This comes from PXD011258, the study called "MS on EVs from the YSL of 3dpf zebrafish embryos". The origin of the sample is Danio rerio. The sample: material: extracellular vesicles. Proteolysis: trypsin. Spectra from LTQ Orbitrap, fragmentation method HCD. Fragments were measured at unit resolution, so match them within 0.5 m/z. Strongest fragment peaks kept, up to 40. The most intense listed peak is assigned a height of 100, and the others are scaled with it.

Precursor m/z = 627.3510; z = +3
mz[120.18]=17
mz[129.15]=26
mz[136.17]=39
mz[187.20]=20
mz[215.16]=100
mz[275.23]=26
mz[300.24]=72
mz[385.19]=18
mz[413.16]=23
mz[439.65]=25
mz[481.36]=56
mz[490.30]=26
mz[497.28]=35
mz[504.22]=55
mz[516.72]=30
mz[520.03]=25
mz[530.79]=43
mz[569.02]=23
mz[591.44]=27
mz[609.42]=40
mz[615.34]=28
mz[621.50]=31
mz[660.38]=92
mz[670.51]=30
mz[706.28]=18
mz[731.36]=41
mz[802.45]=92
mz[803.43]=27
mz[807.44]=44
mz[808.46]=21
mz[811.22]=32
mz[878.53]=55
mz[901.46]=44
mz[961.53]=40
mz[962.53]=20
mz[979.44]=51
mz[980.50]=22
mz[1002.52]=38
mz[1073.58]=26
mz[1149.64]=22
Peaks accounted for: 275.23: y2 +KK; 504.22: y5 +GGD; 731.36: y7 +VQ; 802.45: y8 +A; 901.46: y9 +V; 1002.52: y10 +T; 1073.58: y11 +A; 497.28: b4; 660.38: b5 +Y; 807.44: b6 +F; 878.53: b7 +A; 439.65: b7 2+; 979.44: b8 +T; 490.30: b8 2+; 1149.64: b10 +VA; 615.34: y6-NH3; 961.53: b8-H2O; 481.36: b8-H2O 2+; 530.79: b9-H2O 2+; 621.50: parent-H2O 3+; 120.18: imm F; 136.17: imm Y; 808.46: b6 isotope; 962.53: b8-H2O isotope; 980.50: b8 isotope
Top hit: RVIQYFATVAVQGGDKK 99%
Mods: none
Chemical formula: C85H138N24O24
Precursor mass error: -0.2 ppm
Cleavages seen: 9 of 16
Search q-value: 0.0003
Measured neutral mass: 1879.031 Da
Order not fixed by the main ion series: R1-Q4, V11-Q12, G13-D15